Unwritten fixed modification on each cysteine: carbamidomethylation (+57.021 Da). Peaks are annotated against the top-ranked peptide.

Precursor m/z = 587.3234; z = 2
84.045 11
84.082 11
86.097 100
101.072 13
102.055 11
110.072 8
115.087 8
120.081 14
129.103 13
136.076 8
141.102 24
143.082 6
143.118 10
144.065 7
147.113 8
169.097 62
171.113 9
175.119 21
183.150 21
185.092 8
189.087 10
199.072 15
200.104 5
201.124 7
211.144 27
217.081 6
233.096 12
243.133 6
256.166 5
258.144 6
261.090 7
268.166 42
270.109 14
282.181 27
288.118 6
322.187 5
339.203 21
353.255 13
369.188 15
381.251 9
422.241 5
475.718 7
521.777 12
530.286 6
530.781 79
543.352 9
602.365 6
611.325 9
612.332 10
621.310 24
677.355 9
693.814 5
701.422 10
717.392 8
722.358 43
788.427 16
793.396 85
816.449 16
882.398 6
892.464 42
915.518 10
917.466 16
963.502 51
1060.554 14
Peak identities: y1 175.119, y2 322.187, y5 621.310, y6 722.358, y7 793.396, y8 892.464, y9 963.502, y10 1060.554, y10²⁺ 530.781, b2 211.144, b3 282.181, b4 381.251, y10-H2O²⁺ 521.777, a2 183.150, a4 353.255, int(PA-CO) 141.102, int(AV-CO) 143.118, int(PA) 169.097, int(AV) 171.113, int(PAV) 268.166, int(PAVA) 339.203, immonium Q-NH3 84.045, immonium L/I 86.097, immonium Q 101.072, immonium F 120.081
ID: IPAVATGNQFR
Match confidence: high
Modifications: none; Monoisotopic mass: 1172.6302 Da; Explained intensity: 69%; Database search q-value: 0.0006; Termini: one end was not made by the enzyme; Stretches of unproven order: G7-Q9

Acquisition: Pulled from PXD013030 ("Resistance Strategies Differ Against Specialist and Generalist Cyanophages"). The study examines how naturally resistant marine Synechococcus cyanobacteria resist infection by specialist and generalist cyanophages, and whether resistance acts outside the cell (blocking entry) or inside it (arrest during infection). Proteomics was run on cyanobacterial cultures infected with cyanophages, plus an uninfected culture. Conditions of this sample: organism: Synechococcus; treatment: cyanophage infection. Digestion: trypsin. Peptides were fragmented with HCD and the spectra were recorded on Q Exactive.